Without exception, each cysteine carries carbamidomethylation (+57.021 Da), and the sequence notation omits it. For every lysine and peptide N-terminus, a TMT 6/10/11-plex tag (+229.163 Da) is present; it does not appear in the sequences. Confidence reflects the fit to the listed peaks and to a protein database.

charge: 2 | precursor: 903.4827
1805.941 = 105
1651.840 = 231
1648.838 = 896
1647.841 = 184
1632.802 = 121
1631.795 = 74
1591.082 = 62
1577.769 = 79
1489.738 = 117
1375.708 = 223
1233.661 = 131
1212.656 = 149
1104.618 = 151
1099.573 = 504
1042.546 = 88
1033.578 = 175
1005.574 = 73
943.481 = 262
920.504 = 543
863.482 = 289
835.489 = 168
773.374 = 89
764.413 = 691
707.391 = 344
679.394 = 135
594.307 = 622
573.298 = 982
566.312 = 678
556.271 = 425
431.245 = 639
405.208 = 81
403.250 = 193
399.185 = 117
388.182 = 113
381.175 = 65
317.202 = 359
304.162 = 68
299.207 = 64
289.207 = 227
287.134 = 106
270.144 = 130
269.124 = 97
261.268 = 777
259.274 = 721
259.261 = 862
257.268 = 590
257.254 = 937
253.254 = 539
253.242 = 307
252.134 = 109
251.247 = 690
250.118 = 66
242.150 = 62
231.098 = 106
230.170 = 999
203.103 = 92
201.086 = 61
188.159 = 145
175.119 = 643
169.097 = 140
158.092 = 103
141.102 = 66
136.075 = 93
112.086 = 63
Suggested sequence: SNYLGVGLAEPATER (secure)
Modifications: only the fixed ones
Formula: C76[13C]4H129N20[15N]O26
Monoisotopic mass: 1804.9522 Da
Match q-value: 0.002
Measured neutral mass: 1804.951 Da
Cleavage: one end was not made by the enzyme
Residues the ladder does not order: P11-A12
Fragment ions: 230.17 whole tag; 573.30 y5; 764.41 b5; 566.31 a3; 175.12 y1; 431.25 b2; 594.31 b3; 920.50 b7; 1099.57 y11; 556.27 y5-NH3; 317.20 b1; 707.39 b4; 863.48 b6; 943.48 y9; 289.21 a1; 1375.71 y13; 403.25 a2; 1033.58 b8; 835.49 a6; 1104.62 b9; 1212.66 y12; 169.10 internal PA; 679.39 a4; 1233.66 b10; 270.14 internal PAT; 399.19 internal EPAT; 388.18 y3-NH3; 252.13 internal PAT-H2O; 231.10 internal TE; 287.13 y2-NH3; 158.09 y1-NH3; 136.08 immonium Y; 203.10 internal TE-CO; 773.37 y7; 1042.55 y10; 405.21 y3; 304.16 y2; 141.10 internal PA-CO; 112.09 immonium R-NH3; 242.15 internal GLA; 201.09 internal AE

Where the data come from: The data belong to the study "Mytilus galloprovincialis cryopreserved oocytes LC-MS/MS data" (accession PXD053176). Species: Mytilus galloprovincialis. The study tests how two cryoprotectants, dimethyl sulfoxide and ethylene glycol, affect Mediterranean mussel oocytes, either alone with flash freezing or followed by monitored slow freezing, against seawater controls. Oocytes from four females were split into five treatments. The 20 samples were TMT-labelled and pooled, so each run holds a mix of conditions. The sample: material: oocytes; multiplexed conditions: seawater control, DMSO 1.5 M, ethylene glycol 1.5 M, each cryoprotectant with flash freezing or monitored slow freezing; fraction: 3. The proteins underwent trypsin digestion. Spectra were acquired on LTQ Orbitrap Elite.